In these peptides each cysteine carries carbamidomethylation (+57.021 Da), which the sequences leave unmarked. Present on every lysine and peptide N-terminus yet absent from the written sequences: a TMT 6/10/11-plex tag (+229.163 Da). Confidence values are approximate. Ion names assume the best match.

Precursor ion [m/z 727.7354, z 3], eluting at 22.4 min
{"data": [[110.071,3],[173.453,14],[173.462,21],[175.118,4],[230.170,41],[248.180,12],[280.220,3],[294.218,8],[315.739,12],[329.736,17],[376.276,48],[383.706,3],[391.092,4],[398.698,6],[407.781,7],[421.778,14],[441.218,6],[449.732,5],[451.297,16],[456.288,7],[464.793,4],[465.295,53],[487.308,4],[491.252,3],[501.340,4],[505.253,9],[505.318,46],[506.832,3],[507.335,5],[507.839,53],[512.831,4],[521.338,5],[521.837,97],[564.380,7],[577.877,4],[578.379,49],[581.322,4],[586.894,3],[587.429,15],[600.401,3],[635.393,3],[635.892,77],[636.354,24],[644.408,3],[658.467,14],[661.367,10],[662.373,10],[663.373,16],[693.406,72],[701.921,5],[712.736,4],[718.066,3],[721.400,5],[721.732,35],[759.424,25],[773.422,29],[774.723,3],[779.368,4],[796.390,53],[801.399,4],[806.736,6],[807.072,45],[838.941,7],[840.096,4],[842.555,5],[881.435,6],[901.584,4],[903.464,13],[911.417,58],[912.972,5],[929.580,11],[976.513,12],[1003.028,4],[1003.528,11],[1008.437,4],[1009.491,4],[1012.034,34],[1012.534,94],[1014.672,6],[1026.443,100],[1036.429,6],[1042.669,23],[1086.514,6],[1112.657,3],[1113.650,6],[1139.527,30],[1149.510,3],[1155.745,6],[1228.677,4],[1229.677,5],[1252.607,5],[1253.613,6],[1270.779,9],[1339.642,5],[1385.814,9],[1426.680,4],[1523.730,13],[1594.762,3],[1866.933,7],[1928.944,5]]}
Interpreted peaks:
376.28  y1 +K
505.32  y2 +E
636.35  y3 +M
796.39  y4 +C
398.70  y4^2+
911.42  y5 +D
1026.44  y6 +D
1139.53  y7 +I
1252.61  y8 +L
1339.64  y9 +S
1426.68  y10 +S
1523.73  y11 +P
1594.76  y12 +A
587.43  b1 +K
294.22  b1^2+
658.47  b2 +A
329.74  b2^2+
842.56  b4 +PS
421.78  b4^2+
929.58  b5 +S
465.30  b5^2+
1042.67  b6 +L
521.84  b6^2+
1155.75  b7 +I
578.38  b7^2+
1270.78  b8 +D
635.89  b8^2+
1385.81  b9 +D
693.41  b9^2+
773.42  b10^2+ +C
838.94  b11^2+ +M
903.46  b12^2+ +E
487.31  y2-H2O
779.37  y4-NH3
1008.44  y6-H2O
456.29  b5-H2O^2+
512.83  b6-H2O^2+
901.58  a5
1014.67  a6
721.73  prec-H2O^3+
391.09  int. DDC
230.17  cleaved tag
1253.61  y8 isotope
Best match: KAPSSLIDDCMEK
Reliability: 99%
Calculated monoisotopic mass: 2180.1790 Da | Intensity explained: 64% | Cleavages seen: 12 of 12 | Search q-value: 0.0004 | Protein's organism: Homo sapiens | Observed mass: 2180.184 Da

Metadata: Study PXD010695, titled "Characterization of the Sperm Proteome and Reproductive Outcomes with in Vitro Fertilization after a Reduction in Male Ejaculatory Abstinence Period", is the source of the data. The sample originates from Homo sapiens. Sample conditions: material: sperm from semen; clinical group: normal. The protease here was trypsin. These are HCD spectra acquired on Orbitrap Fusion.